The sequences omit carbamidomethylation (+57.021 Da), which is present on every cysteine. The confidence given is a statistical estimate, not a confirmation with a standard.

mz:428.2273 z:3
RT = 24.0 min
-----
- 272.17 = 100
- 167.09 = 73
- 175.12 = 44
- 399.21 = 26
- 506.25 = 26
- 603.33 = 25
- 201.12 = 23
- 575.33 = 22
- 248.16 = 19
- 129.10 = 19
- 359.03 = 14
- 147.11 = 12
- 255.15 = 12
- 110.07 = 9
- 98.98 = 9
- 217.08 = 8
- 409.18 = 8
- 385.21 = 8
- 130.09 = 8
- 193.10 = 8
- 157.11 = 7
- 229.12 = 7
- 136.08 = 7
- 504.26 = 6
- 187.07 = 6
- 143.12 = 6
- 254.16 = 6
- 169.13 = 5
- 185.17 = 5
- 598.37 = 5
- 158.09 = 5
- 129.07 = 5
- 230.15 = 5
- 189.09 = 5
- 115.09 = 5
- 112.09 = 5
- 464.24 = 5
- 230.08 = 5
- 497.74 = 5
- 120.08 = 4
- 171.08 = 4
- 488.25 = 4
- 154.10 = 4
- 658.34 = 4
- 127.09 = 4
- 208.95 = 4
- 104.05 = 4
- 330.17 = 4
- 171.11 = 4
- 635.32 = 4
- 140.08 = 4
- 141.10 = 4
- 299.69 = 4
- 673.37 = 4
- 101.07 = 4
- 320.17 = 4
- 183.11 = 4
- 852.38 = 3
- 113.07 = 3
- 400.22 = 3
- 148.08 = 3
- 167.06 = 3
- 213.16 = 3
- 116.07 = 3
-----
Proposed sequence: FQHEAIAVDPR
P(correct): 50%
Alternative assignments: anything else (50%)
Peak assignments:
-----
- 272.17 = 100 (y2)
- 167.09 = 73 (?)
- 175.12 = 44 (y1)
- 399.21 = 26 (b7 2+)
- 506.25 = 26 (b9 2+)
- 603.33 = 25 (?)
- 201.12 = 23 (?)
- 575.33 = 22 (?)
- 248.16 = 19 (?)
- 129.10 = 19 (?)
- 359.03 = 14 (?)
- 147.11 = 12 (?)
- 255.15 = 12 (y2-NH3)
- 110.07 = 9 (H immonium)
- 98.98 = 9 (?)
- 217.08 = 8 (?)
- 409.18 = 8 (?)
- 385.21 = 8 (EAIA internal)
- 130.09 = 8 (?)
- 193.10 = 8 (?)
- 157.11 = 7 (y1-H2O)
- 229.12 = 7 (?)
- 136.08 = 7 (?)
- 504.26 = 6 (y9 2+)
- 187.07 = 6 (?)
- 143.12 = 6 (?)
- 254.16 = 6 (y2-H2O)
- 169.13 = 5 (?)
- 185.17 = 5 (?)
- 598.37 = 5 (?)
- 158.09 = 5 (y1-NH3)
- 129.07 = 5 (?)
- 230.15 = 5 (?)
- 189.09 = 5 (?)
- 115.09 = 5 (?)
- 112.09 = 5 (R-NH3 immonium)
- 464.24 = 5 (?)
- 230.08 = 5 (?)
- 497.74 = 5 (b9-NH3 2+)
- 120.08 = 4 (F immonium)
- 171.08 = 4 (?)
- 488.25 = 4 (?)
- 154.10 = 4 (?)
- 658.34 = 4 (?)
- 127.09 = 4 (?)
- 208.95 = 4 (?)
- 104.05 = 4 (?)
- 330.17 = 4 (?)
- 171.11 = 4 (?)
- 635.32 = 4 (?)
- 140.08 = 4 (?)
- 141.10 = 4 (?)
- 299.69 = 4 (?)
- 673.37 = 4 (?)
- 101.07 = 4 (Q immonium)
- 320.17 = 4 (?)
- 183.11 = 4 (?)
- 852.38 = 3 (?)
- 113.07 = 3 (?)
- 400.22 = 3 (?)
- 148.08 = 3 (?)
- 167.06 = 3 (?)
- 213.16 = 3 (?)
- 116.07 = 3 (?)
-----

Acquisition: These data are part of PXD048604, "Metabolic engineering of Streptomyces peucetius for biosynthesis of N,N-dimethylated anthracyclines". In terms of species, the sample is from Streptomyces peucetius subsp. caesius. Protease used: trypsin. Instrument: Q Exactive HF; fragmentation: HCD.